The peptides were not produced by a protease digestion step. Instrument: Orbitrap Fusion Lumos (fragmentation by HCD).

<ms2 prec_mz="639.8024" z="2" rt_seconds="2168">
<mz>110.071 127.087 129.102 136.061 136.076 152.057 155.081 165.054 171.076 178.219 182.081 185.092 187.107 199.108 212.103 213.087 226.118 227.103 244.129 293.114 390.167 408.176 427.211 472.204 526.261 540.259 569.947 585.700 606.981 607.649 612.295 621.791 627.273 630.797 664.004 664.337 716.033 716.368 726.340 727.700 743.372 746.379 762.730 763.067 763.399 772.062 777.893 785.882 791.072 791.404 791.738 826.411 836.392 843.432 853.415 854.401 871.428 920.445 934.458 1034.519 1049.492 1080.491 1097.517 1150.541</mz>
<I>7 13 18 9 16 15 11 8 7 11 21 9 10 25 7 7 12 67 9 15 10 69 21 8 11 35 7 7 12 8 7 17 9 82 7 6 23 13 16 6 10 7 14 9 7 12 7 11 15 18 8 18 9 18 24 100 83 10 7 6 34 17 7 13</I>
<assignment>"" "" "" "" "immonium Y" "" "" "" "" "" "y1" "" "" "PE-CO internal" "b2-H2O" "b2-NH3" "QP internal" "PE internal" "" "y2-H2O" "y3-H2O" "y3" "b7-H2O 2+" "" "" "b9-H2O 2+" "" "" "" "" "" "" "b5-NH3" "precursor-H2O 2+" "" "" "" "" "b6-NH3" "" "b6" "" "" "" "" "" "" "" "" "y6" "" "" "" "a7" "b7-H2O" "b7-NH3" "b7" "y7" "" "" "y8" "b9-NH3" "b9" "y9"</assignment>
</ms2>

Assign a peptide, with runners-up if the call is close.
QTEERVQPEY
Assignment confidence: confident
Next best: none

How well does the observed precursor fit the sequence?
The theoretical value, m/z 639.8017, yields a relative error of +1.1 ppm.